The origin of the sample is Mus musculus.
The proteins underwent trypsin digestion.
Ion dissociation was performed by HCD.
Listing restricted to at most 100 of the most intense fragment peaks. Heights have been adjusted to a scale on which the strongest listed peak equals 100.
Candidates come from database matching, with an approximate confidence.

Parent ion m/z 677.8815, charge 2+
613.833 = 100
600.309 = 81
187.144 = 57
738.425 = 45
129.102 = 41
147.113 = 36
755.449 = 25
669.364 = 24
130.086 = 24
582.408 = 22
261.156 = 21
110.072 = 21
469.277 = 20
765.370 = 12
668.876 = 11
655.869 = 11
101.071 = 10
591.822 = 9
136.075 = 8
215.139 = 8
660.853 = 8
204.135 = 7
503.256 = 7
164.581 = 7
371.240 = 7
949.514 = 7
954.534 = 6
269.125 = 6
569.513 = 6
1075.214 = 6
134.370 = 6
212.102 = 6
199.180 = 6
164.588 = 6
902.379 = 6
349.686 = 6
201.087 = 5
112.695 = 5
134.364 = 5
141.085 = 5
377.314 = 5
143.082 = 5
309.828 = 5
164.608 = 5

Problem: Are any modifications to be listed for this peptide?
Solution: No, none.

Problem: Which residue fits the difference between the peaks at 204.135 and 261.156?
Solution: The match is glycine (G): gap 57.021, residue mass 57.021.

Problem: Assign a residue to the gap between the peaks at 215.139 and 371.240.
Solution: The two peaks differ by 156.101; this matches arginine (R), residue mass 156.101.

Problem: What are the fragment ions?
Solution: y1 +K = 147.113 | y2 +G = 204.135 | y3 +G = 261.156 | y5 +NQ = 503.256 | y6 +P = 600.309 | b2 +TI = 215.139 | b3 +R = 371.240 | b6 +IRD = 755.449 | y1-H2O = 129.102 | y1-NH3 = 130.086 | b6-NH3 = 738.425 | b8-NH3 = 949.514 | a2 = 187.144 | prec-H2O++ = 668.876 | prec-NH3++ = 669.364 | int PN = 212.102 | Imm-Q = 101.071

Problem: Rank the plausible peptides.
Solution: {"TIRIRDPNQGGK": "99%"}

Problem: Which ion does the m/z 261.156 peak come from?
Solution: Peak m/z 261.156 -> y3: the last 3 residues (GGK), charge 1+.